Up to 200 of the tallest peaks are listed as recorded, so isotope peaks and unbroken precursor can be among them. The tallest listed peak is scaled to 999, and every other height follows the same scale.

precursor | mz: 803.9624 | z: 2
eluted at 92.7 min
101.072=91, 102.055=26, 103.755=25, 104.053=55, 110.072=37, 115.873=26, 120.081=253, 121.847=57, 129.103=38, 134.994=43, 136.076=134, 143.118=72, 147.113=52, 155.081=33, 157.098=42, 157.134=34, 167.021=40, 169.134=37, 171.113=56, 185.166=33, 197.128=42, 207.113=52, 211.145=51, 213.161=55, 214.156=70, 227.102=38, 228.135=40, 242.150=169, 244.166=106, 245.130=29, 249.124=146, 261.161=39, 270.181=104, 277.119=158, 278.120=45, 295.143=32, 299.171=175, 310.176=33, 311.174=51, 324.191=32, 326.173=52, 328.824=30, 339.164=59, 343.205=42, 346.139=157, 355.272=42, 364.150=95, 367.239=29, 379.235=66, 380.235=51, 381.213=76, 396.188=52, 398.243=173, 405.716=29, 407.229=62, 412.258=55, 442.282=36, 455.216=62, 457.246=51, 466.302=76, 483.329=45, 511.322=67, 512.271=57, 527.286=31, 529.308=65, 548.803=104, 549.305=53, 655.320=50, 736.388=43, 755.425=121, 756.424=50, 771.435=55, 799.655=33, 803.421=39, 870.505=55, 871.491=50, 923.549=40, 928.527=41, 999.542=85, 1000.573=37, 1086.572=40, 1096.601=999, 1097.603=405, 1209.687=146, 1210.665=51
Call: VGIQLPEVELSVSTK(+8.01) (confidence 99%)
Mods: a heavy SILAC label on K15; Molecular formula: C65[13C]6H123N15[15N]2O24; Error: +2.1 ppm; Explained intensity: 45%; Bond coverage: 9 of 14; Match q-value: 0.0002; Organism: Homo sapiens
Fragment assignments:
343.205: y_3
529.308: y_5
771.435: y_7
870.505: y_8
999.542: y_9
1096.601: y_10
548.803: y_10++
1209.687: y_11
157.098: b_2
270.181: b_3
398.243: b_4
511.322: b_5
381.213: b_4-NH3
129.103: a_2
483.329: a_5
299.171: internal GIQ
326.173: internal PEV
412.258: internal GIQL
455.216: internal PEVE
101.072: imm Q
102.055: imm E
549.305: y_10++ M+1
1097.603: y_10 M+1

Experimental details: The sample material stems from Homo sapiens. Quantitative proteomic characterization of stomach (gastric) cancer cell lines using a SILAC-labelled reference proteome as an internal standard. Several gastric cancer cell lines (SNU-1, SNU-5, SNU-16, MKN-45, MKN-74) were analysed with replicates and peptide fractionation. Sample details: strain: SNU-1; material: cells; health: stomach cancer; fraction: fraction 7. enzyme=trypsin. Fragmentation: HCD; instrument: Q Exactive.